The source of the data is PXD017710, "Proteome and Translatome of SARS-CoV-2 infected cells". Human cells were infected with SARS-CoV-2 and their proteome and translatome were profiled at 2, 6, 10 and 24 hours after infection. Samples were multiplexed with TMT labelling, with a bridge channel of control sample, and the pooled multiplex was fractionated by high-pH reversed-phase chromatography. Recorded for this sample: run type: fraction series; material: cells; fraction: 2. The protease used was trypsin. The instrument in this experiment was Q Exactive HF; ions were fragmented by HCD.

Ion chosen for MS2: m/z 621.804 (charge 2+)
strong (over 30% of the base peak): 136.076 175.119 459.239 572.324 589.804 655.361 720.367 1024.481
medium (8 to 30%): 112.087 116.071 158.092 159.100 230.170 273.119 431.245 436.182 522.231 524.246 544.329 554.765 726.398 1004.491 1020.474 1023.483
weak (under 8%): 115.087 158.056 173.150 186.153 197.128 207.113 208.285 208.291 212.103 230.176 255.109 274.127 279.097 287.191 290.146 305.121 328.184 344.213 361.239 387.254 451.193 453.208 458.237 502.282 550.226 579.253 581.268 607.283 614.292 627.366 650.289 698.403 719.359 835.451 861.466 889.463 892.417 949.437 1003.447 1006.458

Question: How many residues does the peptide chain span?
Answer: It has 9 residues.

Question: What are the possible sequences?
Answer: {"[TMT6plex]-GGDLM[Oxidation]AYDR": 0.99}

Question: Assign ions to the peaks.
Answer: immonium R-17 112.09; immonium Y 136.08; y1-17 158.09; y1 175.12; tag ion 230.17; y2-17 273.12; int. YD 279.10; b1 287.19; y2 290.15; b2 344.21; a3 431.25; y3-17 436.18; y3 453.21; b3 459.24; y4 524.25; a4 544.33; b4 572.32; p-64^2+ 589.80; y5-64 607.28; b5-64 655.36; b5 719.36; y6-64 720.37; b6-64 726.40; b7-64 889.46; y8-64 892.42; b8-64 1004.49

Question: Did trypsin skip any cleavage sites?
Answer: None present.

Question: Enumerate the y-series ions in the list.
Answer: y1, y2, y3 and y4.

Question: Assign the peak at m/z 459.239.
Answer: m/z 459.239 is b3: the first 3 residues (GGD), charge 1+.